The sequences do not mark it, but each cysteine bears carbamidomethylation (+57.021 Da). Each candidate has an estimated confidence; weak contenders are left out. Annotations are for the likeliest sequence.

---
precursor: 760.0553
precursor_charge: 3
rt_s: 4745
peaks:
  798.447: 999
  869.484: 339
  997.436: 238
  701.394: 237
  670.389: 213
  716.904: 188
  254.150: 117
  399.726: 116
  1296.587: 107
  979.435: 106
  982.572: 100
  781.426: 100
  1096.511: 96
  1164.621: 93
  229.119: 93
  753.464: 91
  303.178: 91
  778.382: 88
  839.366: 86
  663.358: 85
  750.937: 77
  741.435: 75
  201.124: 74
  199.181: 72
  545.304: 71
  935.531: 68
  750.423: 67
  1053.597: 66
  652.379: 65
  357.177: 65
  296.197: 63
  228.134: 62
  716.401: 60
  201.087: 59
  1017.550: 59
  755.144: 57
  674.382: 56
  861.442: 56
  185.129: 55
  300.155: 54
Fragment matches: y(2) (303.178), y(4) (545.304), y(6) (701.394), y(7) (798.447), y(7)^2 (399.726), y(8) (869.484), y(9) (982.572), y(10) (1053.597), b(8) (839.366), b(10) (997.436), b(11) (1096.511), b(13) (1296.587), y(7)-17 (781.426), b(10)-18 (979.435), int(AI) (185.129), int(EA) (201.087), int(LD-28) (201.124), int(LD) (229.119), int(PGV) (254.150), int(AVE) (300.155), int(PGVIER) (652.379)
Peptide call: GPLDHDGFSAVEAIAPGVIERQ, probability 0.90
Modified residues: none; Molecular formula: C100H156N28O33; Calculated monoisotopic mass: 2277.1390 Da; Mass error: +2.2 ppm; Bond coverage: 10 of 21; Neutral mass: 2277.144 Da; Stretches of unproven order: G1-F8, S9-A10, G17-V18, I19-E20, R21-Q22

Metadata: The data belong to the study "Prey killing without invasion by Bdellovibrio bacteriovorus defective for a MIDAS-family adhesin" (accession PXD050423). Recorded for this sample: organism: Escherichia coli prey with Bdellovibrio bacteriovorus predator; strain: B. bacteriovorus HD100 Δbd0875 on E. coli S17-1; material: empty bdelloplasts enriched by Percoll gradient; genotype: predator deletion of bd0875 (MIDAS adhesin). Proteolysis was carried out with trypsin. MS instrument: Q Exactive | fragmentation: HCD.